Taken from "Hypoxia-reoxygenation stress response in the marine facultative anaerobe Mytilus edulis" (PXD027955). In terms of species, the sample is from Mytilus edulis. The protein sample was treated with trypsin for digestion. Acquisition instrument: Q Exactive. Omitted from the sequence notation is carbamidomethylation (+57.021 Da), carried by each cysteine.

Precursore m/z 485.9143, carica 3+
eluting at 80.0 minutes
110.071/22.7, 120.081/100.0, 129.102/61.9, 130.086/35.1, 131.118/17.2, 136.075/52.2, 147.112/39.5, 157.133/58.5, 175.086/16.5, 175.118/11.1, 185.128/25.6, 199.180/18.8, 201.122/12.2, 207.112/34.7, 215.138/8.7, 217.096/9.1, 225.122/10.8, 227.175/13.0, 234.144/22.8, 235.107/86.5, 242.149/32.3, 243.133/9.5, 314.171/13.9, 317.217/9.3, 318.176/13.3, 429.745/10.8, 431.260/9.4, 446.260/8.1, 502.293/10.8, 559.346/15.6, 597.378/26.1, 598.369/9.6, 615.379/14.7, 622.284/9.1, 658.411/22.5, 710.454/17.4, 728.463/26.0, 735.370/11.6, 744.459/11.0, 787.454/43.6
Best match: DFYATHQVFLSK 0.90
Mods: none
Precursor error: +1.1 ppm
Intensity explained: 44%
Cleavages seen: 3 of 11
Neutral mass: 1454.721 Da
Marked peaks:
y1 147.112
y2 234.144
y7^2+ 429.745
y1-18 129.102
y1-17 130.086
a2 235.107
imm. H 110.071
imm. F 120.081
imm. Y 136.075
Likely also present: LQLLAIGNK, 2+, precursor 485.31. Ions: b2 242.149, y3 318.176, y4 431.260, y6 615.379, y7 728.463